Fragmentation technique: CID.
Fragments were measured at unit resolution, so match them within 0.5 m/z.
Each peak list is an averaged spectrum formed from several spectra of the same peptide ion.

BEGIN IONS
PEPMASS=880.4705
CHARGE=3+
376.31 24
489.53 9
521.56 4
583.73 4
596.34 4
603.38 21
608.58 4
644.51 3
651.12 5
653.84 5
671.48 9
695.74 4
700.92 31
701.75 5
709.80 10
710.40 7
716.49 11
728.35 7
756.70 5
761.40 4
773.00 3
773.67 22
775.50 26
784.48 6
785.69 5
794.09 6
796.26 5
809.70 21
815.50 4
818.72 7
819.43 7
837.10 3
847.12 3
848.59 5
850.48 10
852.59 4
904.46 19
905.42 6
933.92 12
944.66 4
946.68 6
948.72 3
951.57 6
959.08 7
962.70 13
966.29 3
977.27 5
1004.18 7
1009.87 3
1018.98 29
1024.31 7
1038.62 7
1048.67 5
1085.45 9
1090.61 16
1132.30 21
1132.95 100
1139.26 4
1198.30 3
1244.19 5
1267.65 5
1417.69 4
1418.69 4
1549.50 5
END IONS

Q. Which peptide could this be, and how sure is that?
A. [+229.1629]-SGC[+57.0215]EGVSAINTIMSVMGINLK[+229.1629] - firm, 99%

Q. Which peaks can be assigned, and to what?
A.
mz,ion
376.31,y1
489.53,y2
603.38,y3
700.92,b12-H2O++
709.80,b12++ or y11-H2O++
716.49,y4
773.67,y5
775.50,y12++ or b13++
819.43,b6
904.46,y6
905.42,y6 isotope
933.92,b16++
962.70,b17++
1018.98,b18++
1090.61,y8 or b9
1132.95,b20++
1418.69,b12

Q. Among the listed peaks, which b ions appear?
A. b6, b12, b16, b17, b18 and b20.

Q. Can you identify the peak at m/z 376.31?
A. What appears at m/z 376.31 is y1, namely the last residue (K), charge 1+.

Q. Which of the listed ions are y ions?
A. y1, y2, y3, y4, y5 and y6.